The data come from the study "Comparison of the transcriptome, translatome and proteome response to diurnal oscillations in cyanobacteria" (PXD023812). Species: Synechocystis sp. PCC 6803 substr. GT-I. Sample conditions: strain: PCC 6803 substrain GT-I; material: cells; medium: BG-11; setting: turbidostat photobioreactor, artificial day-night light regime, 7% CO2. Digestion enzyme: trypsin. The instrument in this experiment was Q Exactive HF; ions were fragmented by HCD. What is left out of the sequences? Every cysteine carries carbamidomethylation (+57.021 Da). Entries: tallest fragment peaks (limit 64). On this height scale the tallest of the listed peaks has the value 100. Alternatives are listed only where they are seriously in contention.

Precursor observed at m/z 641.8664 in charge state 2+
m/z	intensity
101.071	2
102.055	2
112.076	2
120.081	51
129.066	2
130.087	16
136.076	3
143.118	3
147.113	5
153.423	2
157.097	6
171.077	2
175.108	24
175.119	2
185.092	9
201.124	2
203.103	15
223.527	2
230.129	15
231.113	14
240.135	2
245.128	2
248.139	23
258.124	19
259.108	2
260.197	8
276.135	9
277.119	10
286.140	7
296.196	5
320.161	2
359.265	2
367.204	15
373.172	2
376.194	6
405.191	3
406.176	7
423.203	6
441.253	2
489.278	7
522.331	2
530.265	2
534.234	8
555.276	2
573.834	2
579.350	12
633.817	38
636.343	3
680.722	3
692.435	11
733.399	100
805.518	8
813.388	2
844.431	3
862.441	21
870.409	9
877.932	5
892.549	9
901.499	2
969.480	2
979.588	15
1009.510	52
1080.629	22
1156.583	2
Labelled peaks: a_2 at 175.11; y_10 at 1080.63; y_1-NH3 at 130.09; y_9 at 979.59; b_2 at 203.10; y_5 at 579.35; y_6 at 692.44; b_2-H2O at 185.09; y_8 at 892.55; y_2 at 260.20; y_7 at 805.52; b_3-H2O at 286.14; y_1 at 147.11; Y immonium at 136.08; y_3 at 359.27; y_4 at 522.33; internal GYV at 320.16; b_4-H2O at 373.17
Rank 1: TTTSSLIGYVLK, high
Modified residues: none
Molecular formula: C58H99N13O19
Calculated mass: 1281.7180 Da
Precursor mass error: +0.2 ppm
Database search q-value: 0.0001
Protein match: UDP-N-acetylmuramate--L-alanine ligase (murC, P74528)
Species: Synechocystis sp.
Observed mass: 1281.718 Da
Apparently also in the isolation window: QFFEPFINSR, charge 2, m/z 642.82; its peaks: y_1 at 175.12; b_2 at 276.14; y_3 at 376.19; b_3 at 423.20; y_4 at 489.28; y_5 at 636.34; y_6 at 733.40; y_7 at 862.44; y_8 at 1009.51; y_9 at 1156.58